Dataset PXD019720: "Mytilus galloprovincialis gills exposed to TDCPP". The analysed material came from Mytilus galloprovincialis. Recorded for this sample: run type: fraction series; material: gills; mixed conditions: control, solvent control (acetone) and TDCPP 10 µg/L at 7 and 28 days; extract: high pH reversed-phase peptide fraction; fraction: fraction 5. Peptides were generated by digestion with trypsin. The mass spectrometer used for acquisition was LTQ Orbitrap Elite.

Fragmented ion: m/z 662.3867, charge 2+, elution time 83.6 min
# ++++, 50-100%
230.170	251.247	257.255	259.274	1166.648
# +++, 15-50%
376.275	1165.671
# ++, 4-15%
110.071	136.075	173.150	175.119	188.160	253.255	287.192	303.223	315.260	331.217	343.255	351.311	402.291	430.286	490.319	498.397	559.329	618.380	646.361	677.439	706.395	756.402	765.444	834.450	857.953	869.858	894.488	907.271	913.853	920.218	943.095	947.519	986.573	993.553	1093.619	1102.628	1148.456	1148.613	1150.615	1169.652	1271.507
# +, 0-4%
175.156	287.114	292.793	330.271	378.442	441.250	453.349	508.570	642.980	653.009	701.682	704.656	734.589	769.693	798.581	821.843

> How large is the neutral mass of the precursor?
1322.759 Da, where the mass equals 2 times (m/z − 1.00728).

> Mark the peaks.
376.275 -> y1+ +K[+229.1629], 490.319 -> y2+ +N, 618.380 -> y3+ +Q, 765.444 -> y4+ +F, 894.488 -> y5+ +E, 993.553 -> y6+ +V, 331.217 -> b1+ +[+229.1629]-T, 430.286 -> b2+ +V, 559.329 -> b3+ +E, 706.395 -> b4+ +F, 834.450 -> b5+ +Q, 303.223 -> a1+, 402.291 -> a2+, 230.170 -> intact tag

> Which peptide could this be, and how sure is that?
[+229.1629]-TVEFQNK[+229.1629]
Match confidence: secure

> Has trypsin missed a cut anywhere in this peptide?
Zero.

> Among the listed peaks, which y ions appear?
y1, y2, y3, y4, y5 and y6.

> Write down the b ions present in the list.
b1, b2, b3, b4 and b5.

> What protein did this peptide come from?
Dynein heavy chain, axonemal (MGAL_10B002920, A0A8B6BVQ6), residues 762 to 768 (other genes whose proteins hold it: 2).